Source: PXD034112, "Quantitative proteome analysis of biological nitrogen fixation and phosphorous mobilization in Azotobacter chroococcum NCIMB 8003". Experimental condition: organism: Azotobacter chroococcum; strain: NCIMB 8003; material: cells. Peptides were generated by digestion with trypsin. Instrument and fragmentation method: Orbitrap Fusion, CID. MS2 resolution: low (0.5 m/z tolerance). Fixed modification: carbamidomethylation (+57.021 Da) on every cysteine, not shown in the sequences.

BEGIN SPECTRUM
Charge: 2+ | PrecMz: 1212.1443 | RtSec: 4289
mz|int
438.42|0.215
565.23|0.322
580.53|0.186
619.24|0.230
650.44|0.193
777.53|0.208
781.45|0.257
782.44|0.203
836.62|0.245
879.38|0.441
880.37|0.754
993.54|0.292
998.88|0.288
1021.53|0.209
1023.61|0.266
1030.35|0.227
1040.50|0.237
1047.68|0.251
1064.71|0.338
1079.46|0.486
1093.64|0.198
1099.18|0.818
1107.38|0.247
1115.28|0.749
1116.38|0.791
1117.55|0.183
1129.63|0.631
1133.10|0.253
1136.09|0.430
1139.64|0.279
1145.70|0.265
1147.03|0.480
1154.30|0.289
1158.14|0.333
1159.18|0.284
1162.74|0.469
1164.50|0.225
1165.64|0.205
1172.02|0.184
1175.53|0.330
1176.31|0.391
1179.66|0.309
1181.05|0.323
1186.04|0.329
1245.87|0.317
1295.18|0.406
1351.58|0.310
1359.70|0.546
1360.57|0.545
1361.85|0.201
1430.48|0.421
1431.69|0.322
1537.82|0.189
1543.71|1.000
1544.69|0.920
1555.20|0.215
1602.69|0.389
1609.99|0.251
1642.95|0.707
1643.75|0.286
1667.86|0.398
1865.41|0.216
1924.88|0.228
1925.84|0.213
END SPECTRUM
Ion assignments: y6 619.24 | b7-H2O 650.44 | b8 781.45 | b9 880.37 | b10 993.54 | b11 1064.71 | y11 1115.28 | b12 1179.66 | y13 1359.70 | y13 iso1 1360.57 | y14 1430.48 | y15 1543.71 | y15 iso1 1544.69 | y16 1642.95 | y16 iso1 1643.75
Proposed peptide: ALVTDPALVIADEPTANLDSGNAR (confidence 0.90)
Modifications: none; Intensity explained: 33%; Cleavages seen: 7 of 23; Order not fixed by the main ion series: A1-L8, P14-L18, D19-R24